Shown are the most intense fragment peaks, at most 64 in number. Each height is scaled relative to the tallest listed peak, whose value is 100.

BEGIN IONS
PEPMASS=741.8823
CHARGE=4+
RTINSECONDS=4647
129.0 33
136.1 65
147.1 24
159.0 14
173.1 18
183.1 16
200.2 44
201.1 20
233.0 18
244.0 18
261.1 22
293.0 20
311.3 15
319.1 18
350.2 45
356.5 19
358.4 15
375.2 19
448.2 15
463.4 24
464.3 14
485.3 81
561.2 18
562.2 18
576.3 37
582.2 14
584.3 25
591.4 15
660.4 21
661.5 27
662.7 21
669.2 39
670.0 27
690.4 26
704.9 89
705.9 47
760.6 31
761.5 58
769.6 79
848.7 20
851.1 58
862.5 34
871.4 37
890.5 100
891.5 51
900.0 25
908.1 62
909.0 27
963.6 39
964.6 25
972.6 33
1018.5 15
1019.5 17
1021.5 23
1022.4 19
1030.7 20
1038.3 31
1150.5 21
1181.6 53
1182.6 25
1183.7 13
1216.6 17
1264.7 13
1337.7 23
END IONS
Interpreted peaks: 129.0: y1-H2O, 136.1: Y immonium, 147.1: y1, 319.1: y3, 350.2: b3, 448.2: y4, 463.4: b4, 561.2: y5, 576.3: b5, 591.4: y10^2, 660.4: y6, 669.2: y12^2, 690.4: b6, 704.9: y13^2, 761.5: b7, 769.6: y14^2, 851.1: y15^2, 862.5: a8, 890.5: b8, 891.5: b8 isotope, 908.1: y16^2, 972.6: y17^2, 1018.5: y9, 1021.5: b9, 1022.4: b9 isotope, 1038.3: y18^2, 1150.5: b10, 1181.6: y10, 1182.6: y10 isotope, 1264.7: b11, 1337.7: y12
Shortlist:
1. VIHIINAEMENYEAGVYTEKVLEATK, 99%
Modifications: none
Molecular formula: C132H210N32O43S
Calculated mass: 2963.4950 Da
Precursor error: +1.7 ppm
Share of listed intensity explained: 59%
Bonds covered: 19 of 25
Observed mass: 2963.500 Da

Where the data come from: The sample was taken from Mus musculus. Sample conditions: strain: Swiss; material: brain synaptic membrane fraction; time: postnatal day 15. The enzyme used for digestion was trypsin. MS/MS on Orbitrap Fusion, fragmentation by HCD. Fragment tolerance: 0.5 m/z.